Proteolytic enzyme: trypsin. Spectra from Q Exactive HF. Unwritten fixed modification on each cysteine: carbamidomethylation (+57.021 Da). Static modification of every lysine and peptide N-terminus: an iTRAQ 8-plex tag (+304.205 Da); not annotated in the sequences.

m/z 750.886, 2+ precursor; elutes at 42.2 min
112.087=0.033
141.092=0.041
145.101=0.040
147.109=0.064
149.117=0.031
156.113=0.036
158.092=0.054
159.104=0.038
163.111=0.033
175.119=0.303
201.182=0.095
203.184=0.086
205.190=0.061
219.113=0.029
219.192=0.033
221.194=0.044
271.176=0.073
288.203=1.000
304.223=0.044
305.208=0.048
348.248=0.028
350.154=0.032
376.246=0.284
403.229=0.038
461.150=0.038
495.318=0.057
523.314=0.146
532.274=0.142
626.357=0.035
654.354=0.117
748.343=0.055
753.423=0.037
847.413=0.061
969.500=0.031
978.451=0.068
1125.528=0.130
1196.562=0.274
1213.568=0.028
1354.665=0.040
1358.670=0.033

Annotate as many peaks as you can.
imm. R-NH3 112.09 | y1-NH3 158.09 | y1 175.12 | y2-NH3 271.18 | y2 288.20 | a1 348.25 | b1 376.25 | y3 403.23 | int TDED 461.15 | a2 495.32 | b2 523.31 | y4 532.27 | a3 626.36 | b3 654.35 | y6 748.34 | b4 753.42 | y7 847.41 | b6 969.50 | y8 978.45 | y9 1125.53 | b8 1213.57

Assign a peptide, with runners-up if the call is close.
AFMVTDEDIR - 0.99

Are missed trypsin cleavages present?
There are none.

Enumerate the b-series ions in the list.
b1, b2, b3, b4, b6 and b8.

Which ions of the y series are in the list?
y1, y2, y3, y4, y6, y7, y8 and y9.

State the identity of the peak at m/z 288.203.
m/z 288.203, ion y2, the last 2 residues (IR), charge 1+.